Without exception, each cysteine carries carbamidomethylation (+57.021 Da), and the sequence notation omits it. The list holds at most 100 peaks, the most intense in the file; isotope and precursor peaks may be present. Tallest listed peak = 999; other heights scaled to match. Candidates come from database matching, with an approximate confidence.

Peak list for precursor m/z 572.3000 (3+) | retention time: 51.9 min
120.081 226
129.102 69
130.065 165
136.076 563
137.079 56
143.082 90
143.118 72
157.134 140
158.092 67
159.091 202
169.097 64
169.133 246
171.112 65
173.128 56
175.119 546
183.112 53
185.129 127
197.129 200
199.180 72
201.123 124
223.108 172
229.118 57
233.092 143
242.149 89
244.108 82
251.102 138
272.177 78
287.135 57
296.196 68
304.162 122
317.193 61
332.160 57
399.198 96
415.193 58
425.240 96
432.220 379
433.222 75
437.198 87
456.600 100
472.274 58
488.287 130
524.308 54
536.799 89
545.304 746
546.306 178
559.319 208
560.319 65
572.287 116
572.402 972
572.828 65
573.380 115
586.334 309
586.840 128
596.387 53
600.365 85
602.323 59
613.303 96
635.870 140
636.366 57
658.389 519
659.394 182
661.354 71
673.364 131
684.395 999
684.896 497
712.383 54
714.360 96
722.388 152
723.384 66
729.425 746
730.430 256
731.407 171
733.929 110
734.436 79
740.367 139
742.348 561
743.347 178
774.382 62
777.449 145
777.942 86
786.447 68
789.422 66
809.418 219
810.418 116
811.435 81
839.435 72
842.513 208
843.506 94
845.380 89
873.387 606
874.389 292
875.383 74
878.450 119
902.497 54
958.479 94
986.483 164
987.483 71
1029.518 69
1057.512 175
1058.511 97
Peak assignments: 545.30 y4, 729.43 y6, 873.39 b9, 742.35 b8, 175.12 y1, 658.39 y5, 432.22 y3, 874.39 b9 isotope, 730.43 y6 isotope, 842.51 y7, 659.39 y5 isotope, 546.31 y4 isotope, 743.35 b8 isotope, 1057.51 b11, 304.16 y2, 1058.51 b11 isotope, 613.30 b7, 143.08 b2, 437.20 b9^2, 433.22 y3 isotope, 1029.52 a11, 158.09 y1-NH3, 415.19 y3-NH3, 287.14 y2-NH3
Best match: AAGRGAEEMLALLQER (confident)
Monoisotopic mass: 1713.8832 Da
Backbone bonds with an ion: 10 of 15
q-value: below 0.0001
From protein: Probable allantoicase (alc, Q0RQQ6)
Position in protein: 483-498
Precursor neutral mass: 1713.878 Da
Apparently also in the isolation window: ARATGDPAVFWLDAAR/3 at m/z 572.96, with 317.19 y3, 740.37 b8, 839.44 b9, 878.45 y7

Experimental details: The specimen is from Frankia alni ACN14a. Conditions of this sample: strain: ACN14a. Digest: trypsin. The peptides were measured on Q Exactive.